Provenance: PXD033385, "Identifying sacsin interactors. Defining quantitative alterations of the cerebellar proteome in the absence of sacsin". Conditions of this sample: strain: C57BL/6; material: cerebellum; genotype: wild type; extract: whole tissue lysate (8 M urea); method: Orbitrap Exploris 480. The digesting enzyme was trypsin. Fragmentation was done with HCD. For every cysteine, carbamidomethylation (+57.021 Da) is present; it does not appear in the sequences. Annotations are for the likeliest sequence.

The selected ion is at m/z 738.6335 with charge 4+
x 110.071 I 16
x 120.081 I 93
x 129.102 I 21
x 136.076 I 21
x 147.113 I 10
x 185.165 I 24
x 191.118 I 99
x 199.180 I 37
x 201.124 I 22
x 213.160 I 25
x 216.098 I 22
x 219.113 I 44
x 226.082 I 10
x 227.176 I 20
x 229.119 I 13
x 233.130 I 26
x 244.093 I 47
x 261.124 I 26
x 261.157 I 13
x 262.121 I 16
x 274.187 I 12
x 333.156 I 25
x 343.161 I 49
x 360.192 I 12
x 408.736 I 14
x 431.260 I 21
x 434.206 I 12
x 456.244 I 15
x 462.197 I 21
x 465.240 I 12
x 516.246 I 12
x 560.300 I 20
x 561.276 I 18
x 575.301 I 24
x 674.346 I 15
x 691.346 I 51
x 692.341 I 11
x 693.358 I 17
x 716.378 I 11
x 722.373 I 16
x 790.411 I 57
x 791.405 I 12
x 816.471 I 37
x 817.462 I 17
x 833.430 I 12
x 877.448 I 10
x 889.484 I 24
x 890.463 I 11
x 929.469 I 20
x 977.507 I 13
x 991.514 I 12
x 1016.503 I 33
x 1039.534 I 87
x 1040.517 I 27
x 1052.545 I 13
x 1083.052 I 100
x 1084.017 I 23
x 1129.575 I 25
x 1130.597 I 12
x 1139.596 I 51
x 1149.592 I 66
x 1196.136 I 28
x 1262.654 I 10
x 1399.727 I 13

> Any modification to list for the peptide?
Modifications to report: none.

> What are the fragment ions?
147.113 (y1); 261.157 (y2); 431.260 (y4); 560.300 (y5); 691.346 (y6); 790.411 (y7); 889.484 (y8); 1052.545 (y9); 1149.592 (y10); 575.301 (y10(2+)); 1399.727 (y12); 833.430 (y14(2+)); 1039.534 (y18(2+)); 693.358 (y18(3+)); 1083.052 (y19(2+)); 722.373 (y19(3+)); 1139.596 (y20(2+)); 1196.136 (y21(2+)); 219.113 (b2); 333.156 (b3); 462.197 (b4); 561.276 (b5); 674.346 (b6); 129.102 (y1-H2O); 1130.597 (y20-H2O(2+)); 191.118 (a2); 434.206 (a4); 185.165 (VI-CO internal); 199.180 (II-CO internal); 201.124 (IS internal); 213.160 (VI internal); 216.098 (NE-CO internal); 226.082 (NE-H2O internal); 227.176 (II internal); 229.119 (EV internal); 233.130 (PY-CO internal); 244.093 (NE internal); 261.124 (PY internal); 262.121 (FN internal); 343.161 (NEV internal); 360.192 (PYV internal); 456.244 (NEVI internal); 110.071 (H immonium); 120.081 (F immonium); 136.076 (Y immonium)

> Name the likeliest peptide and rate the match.
AFNEVIISPAMLHEHLPYVVMEGLNK
Probability: 99%
Next best: none close

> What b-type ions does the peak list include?
b2, b3, b4, b5 and b6.